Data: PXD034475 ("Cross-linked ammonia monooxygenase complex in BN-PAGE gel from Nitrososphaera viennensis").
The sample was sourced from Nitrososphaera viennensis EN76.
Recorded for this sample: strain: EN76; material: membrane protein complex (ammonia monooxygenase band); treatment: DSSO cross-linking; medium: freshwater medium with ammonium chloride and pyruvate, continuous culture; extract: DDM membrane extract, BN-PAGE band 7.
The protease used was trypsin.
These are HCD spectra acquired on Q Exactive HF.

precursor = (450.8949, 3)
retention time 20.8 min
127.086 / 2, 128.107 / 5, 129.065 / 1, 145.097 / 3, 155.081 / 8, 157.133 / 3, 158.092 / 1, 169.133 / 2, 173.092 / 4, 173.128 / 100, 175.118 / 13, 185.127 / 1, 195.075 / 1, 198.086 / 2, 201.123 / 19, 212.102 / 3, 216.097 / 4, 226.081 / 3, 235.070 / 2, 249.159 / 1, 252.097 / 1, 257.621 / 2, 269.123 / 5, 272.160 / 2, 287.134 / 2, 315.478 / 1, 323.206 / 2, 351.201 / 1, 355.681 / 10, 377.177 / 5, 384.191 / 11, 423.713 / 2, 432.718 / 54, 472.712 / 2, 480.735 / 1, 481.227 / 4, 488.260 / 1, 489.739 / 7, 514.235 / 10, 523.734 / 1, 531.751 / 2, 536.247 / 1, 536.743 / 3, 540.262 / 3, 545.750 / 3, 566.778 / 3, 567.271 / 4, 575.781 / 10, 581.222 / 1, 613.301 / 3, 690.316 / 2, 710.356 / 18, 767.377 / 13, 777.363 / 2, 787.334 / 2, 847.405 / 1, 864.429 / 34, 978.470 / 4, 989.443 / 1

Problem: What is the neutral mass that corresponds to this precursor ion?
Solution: 1349.663 Da; that is (m/z − 1.00728) times 3.

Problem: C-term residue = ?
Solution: Arginine, written R.

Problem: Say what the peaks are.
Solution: y1 = 175.12; y3 = 377.18; y4 = 514.24; y4^2+ = 257.62; y5 = 613.30; y6 = 710.36; y6^2+ = 355.68; y7 = 767.38; y7^2+ = 384.19; y8 = 864.43; y8^2+ = 432.72; y9 = 978.47; y9^2+ = 489.74; y10^2+ = 540.26; y11^2+ = 575.78; b2 = 201.12; b3 = 272.16; y1-NH3 = 158.09; y8-NH3 = 847.41; y8-H2O^2+ = 423.71; y9-H2O^2+ = 480.74; y9-NH3^2+ = 481.23; y10-NH3^2+ = 531.75; y11-H2O^2+ = 566.78; b6-NH3 = 567.27; a2 = 173.13; internal PG-CO = 127.09; internal AT-CO = 145.10; internal PG = 155.08; internal IA-CO = 157.13; internal AT = 173.09; internal IA = 185.13; internal TN-H2O = 198.09; internal NP = 212.10; internal TN = 216.10; internal NPG = 269.12; internal ATN = 287.13; internal PGPV = 351.20; internal PGPVH = 488.26; internal PVHSD = 536.25

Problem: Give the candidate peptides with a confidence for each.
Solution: SIATNPGPVHSDR
Assignment confidence: 99%

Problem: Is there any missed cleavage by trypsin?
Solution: Zero.

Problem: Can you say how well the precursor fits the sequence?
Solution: Calc. m/z 450.8969, error -4.4 ppm.